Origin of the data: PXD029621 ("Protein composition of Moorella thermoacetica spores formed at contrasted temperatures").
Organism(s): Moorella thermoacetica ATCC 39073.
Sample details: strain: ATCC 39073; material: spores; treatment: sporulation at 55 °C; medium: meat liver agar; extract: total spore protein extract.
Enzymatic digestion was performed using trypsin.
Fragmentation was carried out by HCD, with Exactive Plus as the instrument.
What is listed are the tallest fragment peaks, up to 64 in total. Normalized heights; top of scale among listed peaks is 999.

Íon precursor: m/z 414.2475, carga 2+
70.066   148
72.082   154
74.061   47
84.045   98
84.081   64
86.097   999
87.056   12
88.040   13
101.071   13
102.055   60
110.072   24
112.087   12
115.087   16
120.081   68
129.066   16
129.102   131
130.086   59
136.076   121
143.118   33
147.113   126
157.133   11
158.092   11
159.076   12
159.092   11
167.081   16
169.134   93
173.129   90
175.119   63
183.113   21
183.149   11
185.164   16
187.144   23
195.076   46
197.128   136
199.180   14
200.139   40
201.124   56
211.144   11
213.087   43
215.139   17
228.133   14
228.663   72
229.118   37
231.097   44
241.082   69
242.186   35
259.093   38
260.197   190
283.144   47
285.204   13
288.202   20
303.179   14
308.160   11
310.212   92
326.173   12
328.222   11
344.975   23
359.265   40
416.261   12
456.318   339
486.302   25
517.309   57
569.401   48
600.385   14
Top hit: EELPVLK (0.99)
PTMs: none
Chemical formula: C38H66N8O12
Theoretical neutral mass: 826.4800 Da
Error: +0.5 ppm
Matched intensity: 73%
Bonds covered: 5 of 6
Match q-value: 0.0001
Observed mass: 826.480 Da
Stretches of unproven order: none
Fragment assignments:
mz,ion
70.066,imm. P
72.082,imm. V
84.045,imm. E-H2O
84.081,imm. K-NH3
86.097,imm. L/I
102.055,a1
129.102,y1-H2O
130.086,y1-NH3
147.113,y1
169.134,PV-CO internal
183.149,LP-CO internal
197.128,PV internal
211.144,LP internal
228.663,y4++
231.097,a2
241.082,b2-H2O
242.186,y2-H2O
259.093,b2
260.197,y2
285.204,y5++
310.212,LPV internal
359.265,y3
456.318,y4
569.401,y5